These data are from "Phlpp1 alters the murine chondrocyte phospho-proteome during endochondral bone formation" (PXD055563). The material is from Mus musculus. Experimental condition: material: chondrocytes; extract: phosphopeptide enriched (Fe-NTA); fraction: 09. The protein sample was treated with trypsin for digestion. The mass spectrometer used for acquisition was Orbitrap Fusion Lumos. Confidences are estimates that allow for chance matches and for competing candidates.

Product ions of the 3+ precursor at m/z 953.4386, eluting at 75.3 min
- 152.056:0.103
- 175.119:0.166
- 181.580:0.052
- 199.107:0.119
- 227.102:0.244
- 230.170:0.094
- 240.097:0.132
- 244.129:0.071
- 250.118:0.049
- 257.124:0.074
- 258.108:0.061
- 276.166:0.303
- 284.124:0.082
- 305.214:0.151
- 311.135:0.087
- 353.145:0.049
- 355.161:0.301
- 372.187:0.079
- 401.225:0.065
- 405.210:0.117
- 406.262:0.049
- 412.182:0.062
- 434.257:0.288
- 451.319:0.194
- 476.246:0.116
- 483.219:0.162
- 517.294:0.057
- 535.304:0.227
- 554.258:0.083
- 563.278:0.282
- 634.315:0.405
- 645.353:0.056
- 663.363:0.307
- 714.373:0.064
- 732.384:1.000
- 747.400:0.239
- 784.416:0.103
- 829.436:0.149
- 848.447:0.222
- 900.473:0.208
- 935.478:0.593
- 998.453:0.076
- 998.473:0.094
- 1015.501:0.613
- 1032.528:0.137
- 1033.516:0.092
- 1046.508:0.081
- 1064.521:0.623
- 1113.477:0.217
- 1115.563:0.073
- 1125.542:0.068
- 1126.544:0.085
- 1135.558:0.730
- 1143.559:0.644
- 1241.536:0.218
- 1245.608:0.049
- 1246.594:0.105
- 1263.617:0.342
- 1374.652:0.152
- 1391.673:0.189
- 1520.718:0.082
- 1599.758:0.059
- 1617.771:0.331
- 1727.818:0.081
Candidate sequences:
1. (tmtpro)-ETQS(ph)PADQPEQQAESTLASAETR (confidence 99%)
Chemical formula: C107[13C]7H186N31[15N]2O50P; Explained intensity: 87%; Bonds covered: 20 of 22; Observed mass: 2857.294 Da
Explained peaks:
- 152.056:0.103 (n/a)
- 175.119:0.166 (y1+)
- 181.580:0.052 (n/a)
- 199.107:0.119 (int. PE-CO)
- 227.102:0.244 (int. PE)
- 230.170:0.094 (n/a)
- 240.097:0.132 (int. EQ-H2O)
- 244.129:0.071 (n/a)
- 250.118:0.049 (n/a)
- 257.124:0.074 (int. QQ)
- 258.108:0.061 (int. EQ)
- 276.166:0.303 (y2+)
- 284.124:0.082 (int. PAD)
- 305.214:0.151 (intact tag)
- 311.135:0.087 (n/a)
- 353.145:0.049 (n/a)
- 355.161:0.301 (int. QPE)
- 372.187:0.079 (n/a)
- 401.225:0.065 (n/a)
- 405.210:0.117 (y3+)
- 406.262:0.049 (a1+)
- 412.182:0.062 (int. PADQ)
- 434.257:0.288 (b1+)
- 451.319:0.194 (n/a)
- 476.246:0.116 (y4+)
- 483.219:0.162 (int. QPEQ)
- 517.294:0.057 (b2-H2O+)
- 535.304:0.227 (b2+)
- 554.258:0.083 (int. PEQQA)
- 563.278:0.282 (y5+)
- 634.315:0.405 (y6+)
- 645.353:0.056 (b3-H2O+)
- 663.363:0.307 (b3+)
- 714.373:0.064 (n/a)
- 732.384:1.000 (b4-H3PO4+)
- 747.400:0.239 (y7+)
- 784.416:0.103 (n/a)
- 829.436:0.149 (b5-H3PO4+)
- 848.447:0.222 (y8+)
- 900.473:0.208 (b6-H3PO4+)
- 935.478:0.593 (y9+)
- 998.453:0.076 (b6+)
- 998.473:0.094 (n/a)
- 1015.501:0.613 (b7-H3PO4+)
- 1032.528:0.137 (n/a)
- 1033.516:0.092 (n/a)
- 1046.508:0.081 (y10-H2O+)
- 1064.521:0.623 (y10+)
- 1113.477:0.217 (b7+)
- 1115.563:0.073 (n/a)
- 1125.542:0.068 (n/a)
- 1126.544:0.085 (n/a)
- 1135.558:0.730 (y11+)
- 1143.559:0.644 (b8-H3PO4+)
- 1241.536:0.218 (b8+)
- 1245.608:0.049 (y12-H2O+)
- 1246.594:0.105 (y12-NH3+)
- 1263.617:0.342 (y12+)
- 1374.652:0.152 (y13-NH3+)
- 1391.673:0.189 (y13+)
- 1520.718:0.082 (y14+)
- 1599.758:0.059 (y15-H2O+)
- 1617.771:0.331 (y15+)
- 1727.818:0.081 (y16-H2O+)